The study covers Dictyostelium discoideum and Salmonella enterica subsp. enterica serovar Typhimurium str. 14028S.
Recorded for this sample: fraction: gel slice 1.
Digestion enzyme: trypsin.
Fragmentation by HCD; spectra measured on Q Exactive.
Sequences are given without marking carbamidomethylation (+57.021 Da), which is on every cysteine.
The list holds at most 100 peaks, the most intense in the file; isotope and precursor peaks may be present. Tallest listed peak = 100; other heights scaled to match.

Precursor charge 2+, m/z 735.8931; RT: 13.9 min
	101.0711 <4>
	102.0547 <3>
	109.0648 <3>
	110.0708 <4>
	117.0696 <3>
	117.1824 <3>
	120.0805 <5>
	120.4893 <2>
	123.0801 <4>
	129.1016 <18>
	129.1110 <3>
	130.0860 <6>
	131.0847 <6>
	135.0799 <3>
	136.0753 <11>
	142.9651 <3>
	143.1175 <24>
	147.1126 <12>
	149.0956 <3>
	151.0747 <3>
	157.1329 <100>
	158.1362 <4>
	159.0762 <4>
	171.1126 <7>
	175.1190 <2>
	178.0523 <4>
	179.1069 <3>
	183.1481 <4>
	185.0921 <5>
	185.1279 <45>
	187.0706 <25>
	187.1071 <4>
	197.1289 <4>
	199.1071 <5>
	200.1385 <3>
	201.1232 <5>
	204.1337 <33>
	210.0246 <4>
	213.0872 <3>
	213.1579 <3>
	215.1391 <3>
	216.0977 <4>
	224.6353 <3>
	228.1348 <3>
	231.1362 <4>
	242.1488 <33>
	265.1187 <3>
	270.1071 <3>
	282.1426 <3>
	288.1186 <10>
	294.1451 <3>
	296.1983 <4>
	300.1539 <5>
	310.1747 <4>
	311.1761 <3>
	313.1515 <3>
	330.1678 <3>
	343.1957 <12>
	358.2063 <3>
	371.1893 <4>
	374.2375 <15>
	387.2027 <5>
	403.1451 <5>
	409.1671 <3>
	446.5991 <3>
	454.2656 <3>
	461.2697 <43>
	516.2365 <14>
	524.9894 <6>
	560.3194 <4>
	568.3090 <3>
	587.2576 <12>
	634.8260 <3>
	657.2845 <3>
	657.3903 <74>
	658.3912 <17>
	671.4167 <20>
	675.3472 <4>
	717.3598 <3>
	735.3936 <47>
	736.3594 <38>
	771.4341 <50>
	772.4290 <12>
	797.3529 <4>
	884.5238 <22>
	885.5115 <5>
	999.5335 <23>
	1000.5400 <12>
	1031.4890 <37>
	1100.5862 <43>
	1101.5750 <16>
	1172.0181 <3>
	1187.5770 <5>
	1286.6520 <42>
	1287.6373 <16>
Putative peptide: ALGETDINPVSGIGK
Confidence: near certain, 99%
Other candidates: none close
Formula: C63H107N17O23 | Calculated monoisotopic mass: 1469.7726 Da | Share of listed intensity explained: 66% | Bond coverage: 11 of 14 | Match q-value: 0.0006 | Source protein: Oligopeptide transporter (DDB_G0291554, Q54EF1) | Location: 554-568
Labelled peaks:
102.0547 imm. E
129.1016 y(1)-H2O
130.0860 y(1)-NH3
143.1175 int. LG-CO
147.1126 y(1)
157.1329 a(2)
158.1362 a(2) 13C
159.0762 int. GE-CO
171.1126 int. LG
185.1279 b(2)
187.0706 int. GE
187.1071 y(2)-NH3
197.1289 int. PV
200.1385 int. IN-CO
204.1337 y(2)
228.1348 int. IN
242.1488 b(3)
270.1071 int. GET-H2O
282.1426 int. LGE-H2O
288.1186 int. GET
300.1539 int. LGE
343.1957 a(4)
371.1893 b(4)
374.2375 y(4)
403.1451 int. GETD
454.2656 int. PVSGI
461.2697 y(5)
587.2576 b(6)
634.8260 y(13)-H2O 2+
657.3903 y(7)
658.3912 y(7) 13C
771.4341 y(8)
797.3529 b(8)-NH3
884.5238 y(9)
999.5335 y(10)
1000.5400 y(10) 13C
1100.5862 y(11)
1286.6520 y(13)